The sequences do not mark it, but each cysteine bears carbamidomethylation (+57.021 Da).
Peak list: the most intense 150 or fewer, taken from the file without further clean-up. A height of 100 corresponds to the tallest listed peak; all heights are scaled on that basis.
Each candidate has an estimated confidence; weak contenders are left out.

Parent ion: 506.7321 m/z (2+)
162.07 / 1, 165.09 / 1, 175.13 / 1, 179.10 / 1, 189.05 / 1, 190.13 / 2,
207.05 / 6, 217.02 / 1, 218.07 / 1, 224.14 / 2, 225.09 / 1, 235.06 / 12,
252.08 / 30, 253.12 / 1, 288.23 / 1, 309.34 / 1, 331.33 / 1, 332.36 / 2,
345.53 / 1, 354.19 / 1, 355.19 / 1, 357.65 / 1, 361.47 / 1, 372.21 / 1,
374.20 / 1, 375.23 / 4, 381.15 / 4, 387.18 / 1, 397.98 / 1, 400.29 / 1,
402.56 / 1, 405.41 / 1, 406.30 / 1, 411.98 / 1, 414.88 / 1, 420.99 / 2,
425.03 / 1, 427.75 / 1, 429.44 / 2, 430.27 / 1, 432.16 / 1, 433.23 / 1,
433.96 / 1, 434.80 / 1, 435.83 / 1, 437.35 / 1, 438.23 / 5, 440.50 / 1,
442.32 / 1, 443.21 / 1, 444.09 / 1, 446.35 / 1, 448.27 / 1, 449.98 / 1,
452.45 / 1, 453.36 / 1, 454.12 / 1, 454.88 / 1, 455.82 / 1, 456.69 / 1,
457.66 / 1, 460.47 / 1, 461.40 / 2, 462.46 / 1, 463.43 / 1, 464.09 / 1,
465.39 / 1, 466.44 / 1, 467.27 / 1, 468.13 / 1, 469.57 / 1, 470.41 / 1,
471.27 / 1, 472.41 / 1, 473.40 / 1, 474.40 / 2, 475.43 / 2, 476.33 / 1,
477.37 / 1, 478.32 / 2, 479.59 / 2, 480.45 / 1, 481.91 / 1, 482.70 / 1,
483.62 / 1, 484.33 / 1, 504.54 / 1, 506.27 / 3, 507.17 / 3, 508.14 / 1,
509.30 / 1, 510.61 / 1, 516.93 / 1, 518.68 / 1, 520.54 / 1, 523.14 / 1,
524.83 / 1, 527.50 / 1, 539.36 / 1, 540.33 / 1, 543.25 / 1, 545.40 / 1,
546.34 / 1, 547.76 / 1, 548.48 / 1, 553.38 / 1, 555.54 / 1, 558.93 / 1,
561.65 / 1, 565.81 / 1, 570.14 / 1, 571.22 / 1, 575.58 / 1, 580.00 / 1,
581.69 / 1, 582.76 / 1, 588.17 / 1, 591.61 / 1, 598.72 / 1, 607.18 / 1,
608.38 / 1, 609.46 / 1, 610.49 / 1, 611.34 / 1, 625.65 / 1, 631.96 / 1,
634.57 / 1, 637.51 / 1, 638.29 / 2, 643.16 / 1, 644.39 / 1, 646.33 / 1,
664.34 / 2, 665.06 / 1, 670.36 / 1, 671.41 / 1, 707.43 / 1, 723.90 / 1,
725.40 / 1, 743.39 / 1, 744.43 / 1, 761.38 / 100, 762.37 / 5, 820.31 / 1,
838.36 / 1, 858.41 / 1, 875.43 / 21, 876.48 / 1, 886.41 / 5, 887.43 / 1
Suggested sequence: HNPCESLR (99%)
Formula: C40H65N15O14S | Intensity explained: 64% | Backbone bonds with an ion: 4 of 7 | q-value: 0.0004 | Observed mass: 1011.450 Da | Order not fixed by the main ion series: C4-E5, S6-R8
Fragment matches: 235.06: b2-NH3 | 252.08: b2 | 375.23: y3 | 381.15: y6^2 | 429.44: y7-H2O^2 | 438.23: y7^2 | 664.34: y5 | 761.38: y6 | 762.37: y6 M+1 | 875.43: y7 | 876.48: y7 M+1

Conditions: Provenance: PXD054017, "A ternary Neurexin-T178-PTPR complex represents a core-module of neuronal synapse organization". The study's record names Mus musculus and Rattus norvegicus. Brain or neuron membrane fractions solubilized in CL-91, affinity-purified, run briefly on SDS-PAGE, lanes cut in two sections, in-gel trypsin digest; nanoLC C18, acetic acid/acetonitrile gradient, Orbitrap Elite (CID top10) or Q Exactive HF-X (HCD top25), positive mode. Conditions of this sample: material: brain membrane fraction; treatment: affinity purification with anti-PTPRS; method: Orbitrap Elite, CID top10. Enzyme: trypsin. Method used for fragmentation: CID. Fragment m/z values are accurate only to about 0.5.